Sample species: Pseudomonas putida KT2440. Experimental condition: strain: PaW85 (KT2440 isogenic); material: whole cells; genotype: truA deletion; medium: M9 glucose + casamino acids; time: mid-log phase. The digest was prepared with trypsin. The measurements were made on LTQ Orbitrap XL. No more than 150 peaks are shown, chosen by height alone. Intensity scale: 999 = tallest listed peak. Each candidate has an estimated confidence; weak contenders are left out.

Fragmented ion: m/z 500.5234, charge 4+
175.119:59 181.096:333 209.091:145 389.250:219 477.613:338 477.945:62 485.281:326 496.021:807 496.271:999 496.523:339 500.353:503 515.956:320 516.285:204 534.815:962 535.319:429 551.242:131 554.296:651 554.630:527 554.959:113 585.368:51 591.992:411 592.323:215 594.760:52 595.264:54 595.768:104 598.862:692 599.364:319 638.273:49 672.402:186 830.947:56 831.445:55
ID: QPLDDSFKVNRNPVTLR (0.99)
Elemental formula: C87H143N27O27
Precursor mass error: -0.1 ppm
Intensity explained: 87%
Source protein: Transcriptional regulator, GntR family (PP_3649, Q88GR9)
Location: 4-20
Observed mass: 1998.064 Da
Stretches of unproven order: Q1-P2, N10-N12, P13-V14, T15-L16
Ion assignments: precursor-17^4 = 496.271, y9^2 = 534.815, precursor-18^4 = 496.021, y10^2 = 598.862, y14^3 = 554.296, y14^3 iso1 = 554.630, y9^2 iso1 = 535.319, y15^3 = 591.992, precursor-17^4 iso1 = 496.523, y12^3 = 477.613, y8^2 = 485.281, y13^3 = 515.956, y10^2 iso1 = 599.364, y3 = 389.250, y15^3 iso1 = 592.323, y11^2 = 672.402, b2-17 = 209.091, b5-18 = 551.242, y14^3 iso2 = 554.959, y12^3 iso1 = 477.945, y1 = 175.119, y14^2 = 830.947, y14^2 iso1 = 831.445, y5 = 585.368, b6-18 = 638.273